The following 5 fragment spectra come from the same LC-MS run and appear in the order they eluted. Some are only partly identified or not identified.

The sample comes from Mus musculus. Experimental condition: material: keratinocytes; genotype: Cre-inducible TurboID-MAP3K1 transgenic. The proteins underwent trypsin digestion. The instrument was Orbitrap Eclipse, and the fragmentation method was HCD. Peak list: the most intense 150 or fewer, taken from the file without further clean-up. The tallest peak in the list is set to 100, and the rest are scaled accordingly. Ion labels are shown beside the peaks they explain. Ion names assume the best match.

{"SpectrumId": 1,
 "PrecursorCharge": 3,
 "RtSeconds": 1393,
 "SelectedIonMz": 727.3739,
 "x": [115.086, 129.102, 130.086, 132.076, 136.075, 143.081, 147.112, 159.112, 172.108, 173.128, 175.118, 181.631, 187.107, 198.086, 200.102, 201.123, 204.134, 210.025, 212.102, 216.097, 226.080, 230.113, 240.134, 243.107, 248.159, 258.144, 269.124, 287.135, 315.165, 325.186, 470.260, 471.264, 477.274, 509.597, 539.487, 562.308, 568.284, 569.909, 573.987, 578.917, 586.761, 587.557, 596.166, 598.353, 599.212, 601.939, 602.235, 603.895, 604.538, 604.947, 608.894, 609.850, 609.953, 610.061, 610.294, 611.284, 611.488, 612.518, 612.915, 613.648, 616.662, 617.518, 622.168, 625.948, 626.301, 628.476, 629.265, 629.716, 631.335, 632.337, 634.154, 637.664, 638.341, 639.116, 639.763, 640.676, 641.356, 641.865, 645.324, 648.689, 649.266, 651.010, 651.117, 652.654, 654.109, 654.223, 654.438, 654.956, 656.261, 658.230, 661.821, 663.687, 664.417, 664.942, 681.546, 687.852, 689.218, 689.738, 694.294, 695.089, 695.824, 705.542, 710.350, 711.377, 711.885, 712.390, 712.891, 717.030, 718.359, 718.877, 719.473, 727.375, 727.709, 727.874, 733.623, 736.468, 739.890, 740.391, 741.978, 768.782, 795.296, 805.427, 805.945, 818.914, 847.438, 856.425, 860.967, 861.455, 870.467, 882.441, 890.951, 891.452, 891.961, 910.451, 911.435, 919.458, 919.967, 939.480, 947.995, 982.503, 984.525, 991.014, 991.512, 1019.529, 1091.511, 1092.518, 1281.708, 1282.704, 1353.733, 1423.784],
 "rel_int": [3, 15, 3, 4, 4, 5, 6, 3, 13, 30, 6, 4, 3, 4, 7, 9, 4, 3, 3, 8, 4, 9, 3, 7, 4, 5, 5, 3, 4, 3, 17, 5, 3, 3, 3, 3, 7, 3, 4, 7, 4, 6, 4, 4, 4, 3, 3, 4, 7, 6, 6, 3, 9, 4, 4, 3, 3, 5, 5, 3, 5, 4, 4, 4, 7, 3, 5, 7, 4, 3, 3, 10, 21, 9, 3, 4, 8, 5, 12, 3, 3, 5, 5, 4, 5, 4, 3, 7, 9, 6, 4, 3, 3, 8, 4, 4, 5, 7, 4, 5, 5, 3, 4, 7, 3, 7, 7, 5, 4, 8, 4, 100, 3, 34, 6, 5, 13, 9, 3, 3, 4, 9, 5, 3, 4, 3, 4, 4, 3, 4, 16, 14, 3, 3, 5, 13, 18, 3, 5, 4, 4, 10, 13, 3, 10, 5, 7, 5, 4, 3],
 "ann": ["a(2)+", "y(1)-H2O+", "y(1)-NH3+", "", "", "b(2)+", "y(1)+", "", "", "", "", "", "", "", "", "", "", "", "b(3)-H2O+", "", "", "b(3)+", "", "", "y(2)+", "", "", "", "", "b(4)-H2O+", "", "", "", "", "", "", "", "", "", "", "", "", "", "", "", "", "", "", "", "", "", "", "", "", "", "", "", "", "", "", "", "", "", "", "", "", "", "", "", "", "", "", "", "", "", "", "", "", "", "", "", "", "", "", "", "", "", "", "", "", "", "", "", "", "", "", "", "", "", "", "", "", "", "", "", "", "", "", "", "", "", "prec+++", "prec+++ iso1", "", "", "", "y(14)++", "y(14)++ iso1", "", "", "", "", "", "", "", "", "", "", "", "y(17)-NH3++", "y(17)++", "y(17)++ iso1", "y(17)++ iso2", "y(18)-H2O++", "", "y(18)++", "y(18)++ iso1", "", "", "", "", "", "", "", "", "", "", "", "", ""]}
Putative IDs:
- AASLGSSQPSRPH[+57.0215]VGEAATATK	very low, 15%
- AASLGSSQPSRPHVGE[+57.0215]AATATK	very low, 10%

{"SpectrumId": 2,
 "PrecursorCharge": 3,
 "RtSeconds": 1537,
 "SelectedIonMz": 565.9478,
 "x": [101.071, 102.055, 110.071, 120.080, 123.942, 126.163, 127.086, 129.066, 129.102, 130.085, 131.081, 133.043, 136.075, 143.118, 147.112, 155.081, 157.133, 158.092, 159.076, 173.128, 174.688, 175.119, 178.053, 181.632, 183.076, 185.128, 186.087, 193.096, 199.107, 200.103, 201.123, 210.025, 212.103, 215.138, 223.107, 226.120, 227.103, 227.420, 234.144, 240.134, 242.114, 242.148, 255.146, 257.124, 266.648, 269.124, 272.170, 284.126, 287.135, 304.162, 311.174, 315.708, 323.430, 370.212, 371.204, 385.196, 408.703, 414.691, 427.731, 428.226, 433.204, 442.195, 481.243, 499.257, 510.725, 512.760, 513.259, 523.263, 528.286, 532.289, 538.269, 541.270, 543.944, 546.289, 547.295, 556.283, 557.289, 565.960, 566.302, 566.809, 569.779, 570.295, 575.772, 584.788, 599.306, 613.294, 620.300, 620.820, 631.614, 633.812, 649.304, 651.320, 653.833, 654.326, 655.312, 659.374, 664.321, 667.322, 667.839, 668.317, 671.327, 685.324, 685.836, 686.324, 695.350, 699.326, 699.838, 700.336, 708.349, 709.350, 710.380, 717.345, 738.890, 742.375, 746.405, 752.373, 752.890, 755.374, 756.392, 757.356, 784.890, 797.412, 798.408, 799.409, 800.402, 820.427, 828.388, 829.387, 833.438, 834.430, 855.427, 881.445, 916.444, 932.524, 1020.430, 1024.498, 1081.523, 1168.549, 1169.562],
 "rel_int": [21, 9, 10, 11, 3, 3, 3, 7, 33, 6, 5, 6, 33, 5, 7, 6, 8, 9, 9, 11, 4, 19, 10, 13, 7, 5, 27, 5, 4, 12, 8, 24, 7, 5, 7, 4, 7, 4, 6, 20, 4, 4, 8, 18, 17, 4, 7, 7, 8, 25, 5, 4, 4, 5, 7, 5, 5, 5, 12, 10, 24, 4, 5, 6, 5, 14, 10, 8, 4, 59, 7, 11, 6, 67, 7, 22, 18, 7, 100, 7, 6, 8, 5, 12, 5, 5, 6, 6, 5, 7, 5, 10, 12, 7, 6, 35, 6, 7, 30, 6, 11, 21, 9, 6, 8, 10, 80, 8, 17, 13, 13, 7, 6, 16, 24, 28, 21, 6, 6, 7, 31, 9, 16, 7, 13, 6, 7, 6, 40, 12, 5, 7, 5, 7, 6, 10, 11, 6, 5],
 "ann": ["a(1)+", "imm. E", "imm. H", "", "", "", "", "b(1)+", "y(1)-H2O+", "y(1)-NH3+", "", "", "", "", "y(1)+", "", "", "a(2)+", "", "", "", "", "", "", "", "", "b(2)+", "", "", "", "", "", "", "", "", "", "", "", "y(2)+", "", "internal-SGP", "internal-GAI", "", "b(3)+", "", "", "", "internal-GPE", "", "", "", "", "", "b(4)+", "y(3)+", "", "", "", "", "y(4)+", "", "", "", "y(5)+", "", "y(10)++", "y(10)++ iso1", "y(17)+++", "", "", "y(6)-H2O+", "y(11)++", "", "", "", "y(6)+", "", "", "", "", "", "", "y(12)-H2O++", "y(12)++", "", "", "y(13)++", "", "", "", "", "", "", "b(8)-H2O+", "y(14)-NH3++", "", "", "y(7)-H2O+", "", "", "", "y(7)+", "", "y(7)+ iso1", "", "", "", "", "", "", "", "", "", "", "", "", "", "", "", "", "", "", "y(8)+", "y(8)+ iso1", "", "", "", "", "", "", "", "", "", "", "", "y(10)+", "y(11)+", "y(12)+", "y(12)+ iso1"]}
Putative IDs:
- [+57.0215]-AGAISASGPELEGAGHSK	moderate, 75%

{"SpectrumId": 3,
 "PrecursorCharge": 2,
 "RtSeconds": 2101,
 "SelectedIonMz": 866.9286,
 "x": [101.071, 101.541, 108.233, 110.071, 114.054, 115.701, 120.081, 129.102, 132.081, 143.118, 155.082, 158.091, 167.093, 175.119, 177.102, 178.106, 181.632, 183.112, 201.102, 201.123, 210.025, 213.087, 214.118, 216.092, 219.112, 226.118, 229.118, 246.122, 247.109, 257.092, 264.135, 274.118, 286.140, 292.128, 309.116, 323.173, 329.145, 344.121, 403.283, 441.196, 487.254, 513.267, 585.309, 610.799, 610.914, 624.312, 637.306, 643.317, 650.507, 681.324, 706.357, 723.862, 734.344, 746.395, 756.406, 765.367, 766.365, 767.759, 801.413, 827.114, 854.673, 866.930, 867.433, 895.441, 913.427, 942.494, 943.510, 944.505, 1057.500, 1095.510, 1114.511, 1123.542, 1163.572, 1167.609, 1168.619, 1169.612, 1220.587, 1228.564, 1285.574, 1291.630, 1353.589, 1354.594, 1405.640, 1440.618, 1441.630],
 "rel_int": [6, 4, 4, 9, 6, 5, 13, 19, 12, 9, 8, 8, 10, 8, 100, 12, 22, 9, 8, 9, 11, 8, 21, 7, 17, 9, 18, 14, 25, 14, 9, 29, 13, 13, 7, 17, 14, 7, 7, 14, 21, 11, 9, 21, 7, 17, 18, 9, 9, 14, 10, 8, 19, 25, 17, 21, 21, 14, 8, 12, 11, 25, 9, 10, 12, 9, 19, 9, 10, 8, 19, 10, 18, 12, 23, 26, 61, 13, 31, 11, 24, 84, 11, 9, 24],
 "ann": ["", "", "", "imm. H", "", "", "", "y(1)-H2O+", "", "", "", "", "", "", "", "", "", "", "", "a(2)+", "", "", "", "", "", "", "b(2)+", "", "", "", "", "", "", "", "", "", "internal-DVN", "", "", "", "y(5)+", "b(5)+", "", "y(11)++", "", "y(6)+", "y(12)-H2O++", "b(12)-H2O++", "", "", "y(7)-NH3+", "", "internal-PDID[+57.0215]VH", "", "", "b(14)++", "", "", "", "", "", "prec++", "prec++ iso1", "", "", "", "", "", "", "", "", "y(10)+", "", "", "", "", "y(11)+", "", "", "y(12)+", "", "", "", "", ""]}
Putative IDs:
- LDVNAPDID[+57.0215]VHGPEGK	low, 40%
- LDVNAPDIDVH[+57.0215]GPEGK	very low, 15%
- LDVNAPD[+57.0215]IDVHGPEGK	very low, 10%
- LDVNAPDIDVHGPE[+57.0215]GK	very low, 5%

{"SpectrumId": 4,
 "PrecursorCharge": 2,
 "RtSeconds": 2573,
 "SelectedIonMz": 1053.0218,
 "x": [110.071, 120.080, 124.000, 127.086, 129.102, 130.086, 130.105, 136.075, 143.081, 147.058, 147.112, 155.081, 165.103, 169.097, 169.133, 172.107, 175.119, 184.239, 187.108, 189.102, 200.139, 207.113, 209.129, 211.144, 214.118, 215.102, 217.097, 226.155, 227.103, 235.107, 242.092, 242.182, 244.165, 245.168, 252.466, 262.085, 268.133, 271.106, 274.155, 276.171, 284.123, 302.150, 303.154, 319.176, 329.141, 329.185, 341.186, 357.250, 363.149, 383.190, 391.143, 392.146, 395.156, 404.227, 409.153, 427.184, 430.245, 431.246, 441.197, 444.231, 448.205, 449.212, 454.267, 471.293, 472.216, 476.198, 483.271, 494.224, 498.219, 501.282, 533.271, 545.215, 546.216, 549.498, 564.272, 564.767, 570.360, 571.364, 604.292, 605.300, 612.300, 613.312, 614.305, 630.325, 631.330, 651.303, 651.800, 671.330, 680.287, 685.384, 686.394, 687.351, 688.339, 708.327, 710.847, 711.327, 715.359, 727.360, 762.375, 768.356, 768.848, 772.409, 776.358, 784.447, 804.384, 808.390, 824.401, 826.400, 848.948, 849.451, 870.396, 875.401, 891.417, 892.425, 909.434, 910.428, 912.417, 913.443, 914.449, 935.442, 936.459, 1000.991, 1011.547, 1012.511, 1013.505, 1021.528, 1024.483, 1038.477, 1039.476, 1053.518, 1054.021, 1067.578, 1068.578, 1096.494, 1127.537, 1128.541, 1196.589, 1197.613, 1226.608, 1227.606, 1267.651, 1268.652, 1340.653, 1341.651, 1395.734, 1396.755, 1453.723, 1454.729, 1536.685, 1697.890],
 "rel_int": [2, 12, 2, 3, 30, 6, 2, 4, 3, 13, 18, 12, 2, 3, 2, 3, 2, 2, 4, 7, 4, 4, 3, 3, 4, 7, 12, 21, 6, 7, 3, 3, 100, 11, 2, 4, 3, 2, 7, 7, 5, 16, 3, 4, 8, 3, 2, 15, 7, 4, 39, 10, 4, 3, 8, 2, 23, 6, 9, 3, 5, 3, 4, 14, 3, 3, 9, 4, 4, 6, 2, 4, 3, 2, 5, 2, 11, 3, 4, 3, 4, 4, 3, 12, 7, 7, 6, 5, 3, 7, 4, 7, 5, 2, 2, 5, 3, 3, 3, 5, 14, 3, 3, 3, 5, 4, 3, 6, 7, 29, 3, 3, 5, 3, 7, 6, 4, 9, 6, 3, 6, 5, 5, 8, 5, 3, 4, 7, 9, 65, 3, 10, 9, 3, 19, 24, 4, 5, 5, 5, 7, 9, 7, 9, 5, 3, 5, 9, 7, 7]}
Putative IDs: no reliable match

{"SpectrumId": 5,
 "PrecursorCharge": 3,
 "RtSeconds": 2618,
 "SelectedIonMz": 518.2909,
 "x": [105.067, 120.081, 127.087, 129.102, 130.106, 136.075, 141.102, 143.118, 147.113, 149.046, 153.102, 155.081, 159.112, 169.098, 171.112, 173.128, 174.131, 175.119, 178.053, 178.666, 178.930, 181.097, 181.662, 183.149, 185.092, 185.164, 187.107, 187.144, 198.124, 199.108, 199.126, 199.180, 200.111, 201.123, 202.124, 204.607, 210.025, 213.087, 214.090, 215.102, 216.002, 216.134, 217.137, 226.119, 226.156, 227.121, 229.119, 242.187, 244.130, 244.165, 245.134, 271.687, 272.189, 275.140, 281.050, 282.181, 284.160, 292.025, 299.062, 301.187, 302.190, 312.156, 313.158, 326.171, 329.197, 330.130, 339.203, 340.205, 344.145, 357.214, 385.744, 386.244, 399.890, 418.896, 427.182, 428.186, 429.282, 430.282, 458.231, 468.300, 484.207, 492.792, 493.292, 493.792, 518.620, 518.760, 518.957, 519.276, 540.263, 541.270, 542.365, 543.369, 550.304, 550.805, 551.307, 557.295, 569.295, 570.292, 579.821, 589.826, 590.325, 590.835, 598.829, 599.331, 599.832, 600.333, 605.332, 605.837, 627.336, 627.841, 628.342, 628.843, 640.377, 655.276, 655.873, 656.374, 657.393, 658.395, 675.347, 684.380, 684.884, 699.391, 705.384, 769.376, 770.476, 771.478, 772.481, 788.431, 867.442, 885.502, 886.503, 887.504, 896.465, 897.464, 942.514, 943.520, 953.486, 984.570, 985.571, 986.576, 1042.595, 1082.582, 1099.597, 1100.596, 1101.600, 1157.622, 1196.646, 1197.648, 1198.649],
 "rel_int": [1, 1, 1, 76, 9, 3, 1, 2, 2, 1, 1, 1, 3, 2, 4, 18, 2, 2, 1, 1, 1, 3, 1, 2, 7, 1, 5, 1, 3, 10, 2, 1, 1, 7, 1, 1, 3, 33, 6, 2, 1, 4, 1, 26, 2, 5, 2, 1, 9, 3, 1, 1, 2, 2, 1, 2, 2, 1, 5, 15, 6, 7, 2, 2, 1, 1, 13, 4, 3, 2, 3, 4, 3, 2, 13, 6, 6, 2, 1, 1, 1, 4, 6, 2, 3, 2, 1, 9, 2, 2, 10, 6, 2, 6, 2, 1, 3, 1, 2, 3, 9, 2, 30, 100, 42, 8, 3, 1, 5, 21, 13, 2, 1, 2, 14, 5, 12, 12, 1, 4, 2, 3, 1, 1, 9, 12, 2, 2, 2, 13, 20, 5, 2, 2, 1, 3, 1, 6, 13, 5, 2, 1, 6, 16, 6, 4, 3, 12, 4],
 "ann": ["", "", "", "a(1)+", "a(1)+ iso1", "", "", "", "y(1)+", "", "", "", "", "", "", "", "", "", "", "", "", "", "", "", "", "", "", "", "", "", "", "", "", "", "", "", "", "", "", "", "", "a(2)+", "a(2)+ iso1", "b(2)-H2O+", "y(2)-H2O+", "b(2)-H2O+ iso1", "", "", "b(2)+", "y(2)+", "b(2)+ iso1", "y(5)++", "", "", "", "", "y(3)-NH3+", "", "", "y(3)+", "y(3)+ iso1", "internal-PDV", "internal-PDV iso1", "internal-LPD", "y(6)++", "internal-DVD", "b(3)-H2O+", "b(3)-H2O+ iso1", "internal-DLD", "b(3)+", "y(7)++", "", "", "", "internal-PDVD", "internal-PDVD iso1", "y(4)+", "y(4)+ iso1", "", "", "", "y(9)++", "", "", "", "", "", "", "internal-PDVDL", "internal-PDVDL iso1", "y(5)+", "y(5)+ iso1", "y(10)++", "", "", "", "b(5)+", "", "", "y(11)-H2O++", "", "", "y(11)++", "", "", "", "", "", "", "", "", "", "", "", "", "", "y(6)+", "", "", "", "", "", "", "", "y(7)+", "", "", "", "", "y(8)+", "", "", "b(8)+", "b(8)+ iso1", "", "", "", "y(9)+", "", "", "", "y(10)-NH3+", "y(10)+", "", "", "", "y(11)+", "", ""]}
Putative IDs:
- [+57.0215]-VSLPDVDLDLKGPK	moderate, 70%